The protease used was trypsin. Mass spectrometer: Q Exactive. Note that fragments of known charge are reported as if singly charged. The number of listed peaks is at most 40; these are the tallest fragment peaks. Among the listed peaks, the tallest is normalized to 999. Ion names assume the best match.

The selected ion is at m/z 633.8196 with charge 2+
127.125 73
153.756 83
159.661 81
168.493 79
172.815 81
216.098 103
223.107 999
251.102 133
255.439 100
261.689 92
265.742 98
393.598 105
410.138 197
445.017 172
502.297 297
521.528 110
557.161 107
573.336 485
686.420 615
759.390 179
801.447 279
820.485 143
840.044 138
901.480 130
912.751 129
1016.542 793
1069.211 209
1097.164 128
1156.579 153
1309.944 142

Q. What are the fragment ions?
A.
502.30	y4
573.34	y5
686.42	y6
801.45	y7
1016.54	y9
251.10	b2
223.11	a2
216.10	int SQ

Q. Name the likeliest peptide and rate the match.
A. SYSQDLAIVDR
Confidence: 0.99

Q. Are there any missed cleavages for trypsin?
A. No missed sites.

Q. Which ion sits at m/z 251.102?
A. mz=251.102; ion=b2; description=the first 2 residues (SY), charge 1+

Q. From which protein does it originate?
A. Paired amphipathic helix protein Sin3-like 3 (SNL3, O48686), residues 286 to 296 (not unique: other genes encoding it, 4).